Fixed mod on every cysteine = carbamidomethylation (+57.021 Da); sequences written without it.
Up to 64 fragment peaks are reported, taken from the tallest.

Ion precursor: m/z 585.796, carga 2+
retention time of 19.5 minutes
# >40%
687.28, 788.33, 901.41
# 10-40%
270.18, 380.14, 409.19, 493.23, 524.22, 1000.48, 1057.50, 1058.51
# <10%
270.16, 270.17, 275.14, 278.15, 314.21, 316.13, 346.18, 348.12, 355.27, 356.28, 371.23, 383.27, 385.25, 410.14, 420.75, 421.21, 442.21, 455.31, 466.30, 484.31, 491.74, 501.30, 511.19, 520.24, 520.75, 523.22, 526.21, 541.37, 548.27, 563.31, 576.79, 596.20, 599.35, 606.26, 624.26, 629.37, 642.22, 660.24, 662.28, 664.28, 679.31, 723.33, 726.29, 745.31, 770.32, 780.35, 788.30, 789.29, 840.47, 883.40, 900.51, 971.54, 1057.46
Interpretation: LGVLTYDMMK
Est. probability: 99%
Monoisotopic mass: 1169.5825 Da
Share of listed intensity explained: 73%
Cleavages seen: 8 of 9
Protein: Sec-independent protein translocase protein TatC (tatC, B2UN92)
Position in protein: 264-273
Neutral mass: 1169.577 Da
Order taken from the database: M9-K10
Identified fragments: b3 = 270.18, y2 = 278.15, int. VLT = 314.21, a4 = 355.27, int. TYD = 380.14, b4 = 383.27, y3 = 409.19, int. YDM = 410.14, y7-H2O++ = 442.21, b5-H2O = 466.30, b5 = 484.31, y8-H2O++ = 491.74, int. LTYD = 493.23, int. TYDM = 511.19, y9-H2O++ = 520.24, y4 = 524.22, precursor-H2O++ = 576.79, b6-H2O = 629.37, y5 = 687.28, y6-H2O = 770.32, y6 = 788.33, y7-H2O = 883.40, y7 = 901.41, y8 = 1000.48, y9 = 1057.50

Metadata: Organism of origin: Akkermansia muciniphila ATCC BAA-835. Conditions of this sample: strain: ATCC BAA-835; treatment: monoculture; medium: BHI base medium; material: cell pellet; time: 24 h. Digestion of the proteins employed trypsin. The mass spectrometer used for acquisition was timsTOF Pro.